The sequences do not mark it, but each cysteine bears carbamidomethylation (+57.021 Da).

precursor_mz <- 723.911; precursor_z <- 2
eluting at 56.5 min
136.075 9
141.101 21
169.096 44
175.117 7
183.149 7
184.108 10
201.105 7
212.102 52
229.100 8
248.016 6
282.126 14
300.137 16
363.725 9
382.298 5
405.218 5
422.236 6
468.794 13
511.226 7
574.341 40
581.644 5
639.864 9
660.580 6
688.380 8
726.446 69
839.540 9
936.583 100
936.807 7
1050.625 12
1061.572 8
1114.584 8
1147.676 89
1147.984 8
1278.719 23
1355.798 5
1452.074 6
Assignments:
- 141.101: a2
- 169.096: b2
- 175.117: y1
- 184.108: internal PN-CO
- 201.105: internal PM-CO
- 212.102: internal PN
- 229.100: internal PM
- 282.126: b3-H2O
- 300.137: b3
- 363.725: y6 2+
- 422.236: internal PNPL
- 468.794: y8 2+
- 511.226: b5
- 574.341: y10 2+
- 639.864: y11 2+
- 688.380: y12 2+
- 726.446: y6
- 839.540: y7
- 936.583: y8
- 1050.625: y9
- 1147.676: y10
- 1278.719: y11
Match: APMPNPLPLEVLR 99%
Elemental formula: C66H111N17O17S; Theoretical neutral mass: 1445.8065 Da; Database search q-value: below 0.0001; Source protein: Methyltransferase domain-containing protein (metl-13, Q17539); Location: 206-218; Organism: Caenorhabditis elegans; Neutral mass: 1445.807 Da

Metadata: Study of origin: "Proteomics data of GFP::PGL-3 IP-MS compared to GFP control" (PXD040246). Species of origin: Caenorhabditis elegans. Conditions of this sample: material: embryos; treatment: heat stress (26 °C); extract: GFP-Trap immunoprecipitation. Proteolysis was carried out with trypsin. The measurements used Orbitrap Exploris 480 as the mass spectrometer and HCD for fragmentation.